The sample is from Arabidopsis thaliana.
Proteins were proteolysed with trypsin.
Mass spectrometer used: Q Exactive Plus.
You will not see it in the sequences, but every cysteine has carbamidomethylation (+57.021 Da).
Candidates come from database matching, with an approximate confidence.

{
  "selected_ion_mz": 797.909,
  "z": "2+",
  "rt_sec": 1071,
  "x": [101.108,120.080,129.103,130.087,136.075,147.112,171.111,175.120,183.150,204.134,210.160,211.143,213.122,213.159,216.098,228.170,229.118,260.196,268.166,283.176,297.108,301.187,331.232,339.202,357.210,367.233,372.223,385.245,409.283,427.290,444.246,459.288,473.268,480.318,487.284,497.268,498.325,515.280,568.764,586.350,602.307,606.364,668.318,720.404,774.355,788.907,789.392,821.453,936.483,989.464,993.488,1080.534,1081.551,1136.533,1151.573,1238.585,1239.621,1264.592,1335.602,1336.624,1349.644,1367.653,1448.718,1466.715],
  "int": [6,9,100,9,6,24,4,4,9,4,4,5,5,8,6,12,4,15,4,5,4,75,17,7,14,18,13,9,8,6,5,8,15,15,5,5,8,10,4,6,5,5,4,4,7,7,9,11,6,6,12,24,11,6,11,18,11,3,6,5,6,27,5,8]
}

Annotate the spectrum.
y1 +K = 147.112 | y2 +L = 260.196 | y3 +A = 331.232 | y4 +Q = 459.288 | y5 +F = 606.364 | y6 +N = 720.404 | y7 +T = 821.453 | y8 +D = 936.483 | y9 +G = 993.488 | y10 +S = 1080.534 | y11 +A = 1151.573 | y12 +S = 1238.585 | y13 +E = 1367.653 | y14 +V = 1466.715 | b2 +KV = 228.170 | b3 +E = 357.210 | b4 +S = 444.246 | b5 +A = 515.280 | b6 +S = 602.307 | b8 +GD = 774.355 | b10 +TN = 989.464 | b11 +F = 1136.533 | b11++ = 568.764 | b12 +Q = 1264.592 | b13 +A = 1335.602 | b13++ = 668.318 | b14 +L = 1448.718 | y1-H2O = 129.103 | y1-NH3 = 130.087 | y13-H2O = 1349.644 | b2-H2O = 210.160 | b2-NH3 = 211.143 | b3-H2O = 339.202 | b5-H2O = 497.268 | a1 = 101.108 | a5 = 487.284 | parent-H2O++ = 788.907 | parent-NH3++ = 789.392 | internal-TN = 216.098 | internal-VE = 229.118 | F immonium = 120.080

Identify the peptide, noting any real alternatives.
KVESASGDTNFQALK
Confidence in the match: confident

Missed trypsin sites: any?
After K1; 1 in total.